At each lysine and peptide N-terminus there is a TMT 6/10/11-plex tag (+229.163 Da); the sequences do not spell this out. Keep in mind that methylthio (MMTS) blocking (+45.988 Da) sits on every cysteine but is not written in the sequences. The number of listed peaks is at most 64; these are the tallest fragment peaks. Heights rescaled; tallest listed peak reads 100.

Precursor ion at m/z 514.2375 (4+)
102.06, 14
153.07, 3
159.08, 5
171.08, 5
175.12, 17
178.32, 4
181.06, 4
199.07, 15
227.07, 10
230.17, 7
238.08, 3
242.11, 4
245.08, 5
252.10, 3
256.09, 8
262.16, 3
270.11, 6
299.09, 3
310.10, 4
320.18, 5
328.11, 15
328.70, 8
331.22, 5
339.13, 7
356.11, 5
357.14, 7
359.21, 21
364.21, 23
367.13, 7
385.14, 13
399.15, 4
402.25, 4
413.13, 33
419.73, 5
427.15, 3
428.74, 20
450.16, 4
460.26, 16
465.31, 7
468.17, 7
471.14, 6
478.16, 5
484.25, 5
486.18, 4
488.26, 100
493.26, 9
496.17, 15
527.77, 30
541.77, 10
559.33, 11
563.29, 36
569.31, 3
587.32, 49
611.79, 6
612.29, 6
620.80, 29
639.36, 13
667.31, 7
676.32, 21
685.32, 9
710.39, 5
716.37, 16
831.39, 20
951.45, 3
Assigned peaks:
* 102.06 = Imm-E
* 175.12 = y1
* 227.07 = internal-ED-H2O
* 230.17 = whole tag
* 245.08 = internal-ED
* 320.18 = y5-NH3++
* 328.70 = y5++
* 331.22 = a1
* 359.21 = b1
* 364.21 = y6++
* 419.73 = y7-H2O++
* 428.74 = y7++
* 460.26 = a2
* 484.25 = y8-H2O++
* 488.26 = b2
* 493.26 = y8++
* 527.77 = y9-H3PO4++
* 559.33 = y4
* 563.29 = y10-H3PO4++
* 569.31 = b3-H2O
* 587.32 = b3
* 620.80 = y11-H3PO4++
* 639.36 = y5-NH3
* 685.32 = y12-H3PO4++
* 710.39 = y6-NH3
* 716.37 = b4
* 831.39 = b5
Sequences that fit:
- EEVEDAS(+79.97)EEAPLRDR | 99%
Formula: C78[13C]4H134N22[15N]O36P
Calculated monoisotopic mass: 2052.9204 Da
Explained intensity: 65%
Cleavages seen: 11 of 14
Neutral mass: 2052.921 Da
Specificity: one end was not made by the enzyme

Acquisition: Organism of origin: Mus musculus. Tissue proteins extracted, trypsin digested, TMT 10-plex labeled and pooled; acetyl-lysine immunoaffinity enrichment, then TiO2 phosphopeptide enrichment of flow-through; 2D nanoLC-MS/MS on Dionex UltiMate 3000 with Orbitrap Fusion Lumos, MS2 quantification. Sample conditions: strain: C57BL/6J; material: quadriceps muscle; extract: TiO2 phosphopeptide enrichment (acetyl-lysine flow-through); sex: male; mixed groups: young, aged, aged + Corylin, pooled reference. The digest was prepared with trypsin. Measured on Orbitrap Fusion Lumos.